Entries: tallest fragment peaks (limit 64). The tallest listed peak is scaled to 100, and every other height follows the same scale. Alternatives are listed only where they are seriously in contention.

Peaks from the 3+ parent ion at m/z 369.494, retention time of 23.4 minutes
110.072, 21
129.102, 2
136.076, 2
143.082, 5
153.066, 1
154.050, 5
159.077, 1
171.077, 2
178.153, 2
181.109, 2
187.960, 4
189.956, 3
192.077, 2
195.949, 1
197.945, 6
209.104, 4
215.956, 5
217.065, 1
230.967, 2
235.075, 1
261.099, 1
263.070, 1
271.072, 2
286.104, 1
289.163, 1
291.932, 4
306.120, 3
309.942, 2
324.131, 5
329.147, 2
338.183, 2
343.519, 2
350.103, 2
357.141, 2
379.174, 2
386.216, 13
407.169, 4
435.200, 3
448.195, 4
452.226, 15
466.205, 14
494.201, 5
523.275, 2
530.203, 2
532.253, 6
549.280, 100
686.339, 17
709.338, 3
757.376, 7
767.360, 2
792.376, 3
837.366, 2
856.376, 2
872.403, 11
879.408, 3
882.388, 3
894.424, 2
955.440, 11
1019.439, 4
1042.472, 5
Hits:
  SM[+15.9949]DAHPNRY: firm, 99%
Molecular formula: C45H67N15O16S
Share of listed intensity explained: 65%
Backbone bonds with an ion: 7 of 8
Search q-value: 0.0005
Protein's organism: Homo sapiens
Precursor neutral mass: 1105.460 Da
Stretches of unproven order: R8-Y9
What each peak is: 110.072 H immonium, 136.076 Y immonium, 171.077 b2-CH4SO, 181.109 internal AH-CO, 209.104 internal AH, 217.065 b2-H2O, 235.075 b2, 263.070 internal M[+15.9949]D, 286.104 b3-CH4SO, 324.131 internal DAH, 338.183 y2, 350.103 b3, 357.141 b4-CH4SO, 435.200 y3-NH3, 452.226 y3, 494.201 b5-CH4SO, 532.253 y4-NH3, 549.280 y4, 686.339 y5, 757.376 y6, 872.403 y7, 955.440 y8-CH4SO, 1019.439 y8

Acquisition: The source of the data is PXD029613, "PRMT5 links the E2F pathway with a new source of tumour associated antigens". Sample organism: Homo sapiens. The analysis was done without digesting the sample with a protease. Instrument | Orbitrap Fusion Lumos.